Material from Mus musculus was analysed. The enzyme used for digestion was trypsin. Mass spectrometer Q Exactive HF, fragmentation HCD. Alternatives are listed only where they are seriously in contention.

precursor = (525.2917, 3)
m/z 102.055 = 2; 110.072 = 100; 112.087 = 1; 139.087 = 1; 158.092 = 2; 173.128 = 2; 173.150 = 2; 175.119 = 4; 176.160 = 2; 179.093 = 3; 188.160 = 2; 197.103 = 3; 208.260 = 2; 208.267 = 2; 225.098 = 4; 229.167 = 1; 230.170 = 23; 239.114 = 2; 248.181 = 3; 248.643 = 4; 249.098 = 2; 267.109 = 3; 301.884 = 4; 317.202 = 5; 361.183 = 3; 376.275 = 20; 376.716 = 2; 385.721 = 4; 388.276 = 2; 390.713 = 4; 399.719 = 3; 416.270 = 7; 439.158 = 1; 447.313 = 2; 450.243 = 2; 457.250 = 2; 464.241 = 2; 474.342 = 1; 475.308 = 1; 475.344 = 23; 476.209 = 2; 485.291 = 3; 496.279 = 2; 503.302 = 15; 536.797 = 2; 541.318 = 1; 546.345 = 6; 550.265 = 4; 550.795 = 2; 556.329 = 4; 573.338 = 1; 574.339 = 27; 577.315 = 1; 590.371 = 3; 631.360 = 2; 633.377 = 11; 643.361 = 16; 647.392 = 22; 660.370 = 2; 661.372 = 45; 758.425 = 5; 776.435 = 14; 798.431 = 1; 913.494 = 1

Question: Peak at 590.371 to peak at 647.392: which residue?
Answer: The difference is 57.021, which corresponds to glycine (G), residue mass 57.021.

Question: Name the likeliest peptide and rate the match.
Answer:
- [TMT6plex]-SVSASHEGDVK[TMT6plex], 99%

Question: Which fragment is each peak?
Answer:
- imm(E), 102.055
- imm(H), 110.072
- internal SH-CO, 197.103
- internal SH, 225.098
- cleaved tag, 230.170
- internal HE-CO, 239.114
- internal HE-H2O, 249.098
- internal HE, 267.109
- b1, 317.202
- y1, 376.275
- a2, 388.276
- b6-H2O^2, 390.713
- b6^2, 399.719
- b2, 416.270
- internal HEGD, 439.158
- y6^2, 457.250
- b7^2, 464.241
- a3, 475.308
- y2, 475.344
- b3-H2O, 485.291
- b3, 503.302
- a4, 546.345
- b9^2, 550.265
- b4-H2O, 556.329
- b4, 574.339
- y3, 590.371
- a5, 633.377
- b5-H2O, 643.361
- y4, 647.392
- b5, 661.372
- y5-H2O, 758.425
- y5, 776.435
- b6, 798.431
- y6, 913.494

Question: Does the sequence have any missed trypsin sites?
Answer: No site was missed.

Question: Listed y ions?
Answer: y1, y2, y3, y4, y5 and y6.

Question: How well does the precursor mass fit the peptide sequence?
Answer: The error is +1.2 ppm, given a calculated m/z of 525.2911.

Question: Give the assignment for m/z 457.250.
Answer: For m/z 457.250, the assignment is y6^2: the last 6 residues (HEGDVK), charge 2+.